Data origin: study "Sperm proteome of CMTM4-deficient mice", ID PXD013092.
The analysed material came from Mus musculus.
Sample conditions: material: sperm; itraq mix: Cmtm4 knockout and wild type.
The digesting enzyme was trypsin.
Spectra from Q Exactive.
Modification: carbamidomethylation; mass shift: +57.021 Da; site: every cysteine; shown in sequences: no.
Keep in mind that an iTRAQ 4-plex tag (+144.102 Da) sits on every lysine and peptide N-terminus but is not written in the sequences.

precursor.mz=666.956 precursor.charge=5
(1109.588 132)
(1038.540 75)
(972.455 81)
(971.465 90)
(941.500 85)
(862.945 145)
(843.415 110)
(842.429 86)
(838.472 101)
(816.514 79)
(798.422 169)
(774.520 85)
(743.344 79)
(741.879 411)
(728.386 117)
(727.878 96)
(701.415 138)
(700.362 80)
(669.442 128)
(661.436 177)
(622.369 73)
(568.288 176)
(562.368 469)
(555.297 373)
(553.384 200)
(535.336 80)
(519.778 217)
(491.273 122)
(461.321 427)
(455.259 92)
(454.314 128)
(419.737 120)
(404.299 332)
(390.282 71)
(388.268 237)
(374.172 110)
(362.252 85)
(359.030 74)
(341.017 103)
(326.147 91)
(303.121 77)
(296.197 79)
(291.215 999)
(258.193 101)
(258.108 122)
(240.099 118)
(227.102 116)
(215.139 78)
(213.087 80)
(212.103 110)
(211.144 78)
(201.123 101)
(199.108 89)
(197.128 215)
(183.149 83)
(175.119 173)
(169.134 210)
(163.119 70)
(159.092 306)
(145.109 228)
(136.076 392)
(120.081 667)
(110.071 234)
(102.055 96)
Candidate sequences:
#1 QFAPIHAEAPEFIEM[+15.9949]SVEQEILVTGIK (confidence 99%)
Theoretical neutral mass: 3329.7461 Da; Intensity explained: 62%; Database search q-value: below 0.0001; Protein: ATP synthase F(1) complex catalytic subunit beta, mitochondrial (Atp5f1b, P56480); Location: 162-188; Order not shown by the fragments: Q1-A3, P4-I5, P10-F12, M15-I21
Assignments:
| m/z | ion |
|---|---|
| 102.055 | imm. E |
| 110.071 | imm. H |
| 120.081 | imm. F |
| 145.109 | intact tag |
| 183.149 | int PI-CO |
| 199.108 | int PE-CO |
| 201.123 | int VT |
| 211.144 | int PI |
| 227.102 | int PE |
| 240.099 | int EQ-H2O |
| 258.108 | int EQ |
| 291.215 | y1 |
| 374.172 | int PEF |
| 404.299 | y2 |
| 419.737 | b6++ |
| 455.259 | b7++ |
| 461.321 | y3 |
| 491.273 | b3 |
| 519.778 | b8++ |
| 555.297 | b9++ |
| 562.368 | y4 |
| 661.436 | y5 |
| 701.415 | b5 |
| 741.879 | b12++ |
| 774.520 | y6 |
| 798.422 | b13++ |
| 838.472 | b6 |
| 862.945 | b14++ |
| 971.465 | b16-NH3++ |
| 1038.540 | b8 |
| 1109.588 | b9 |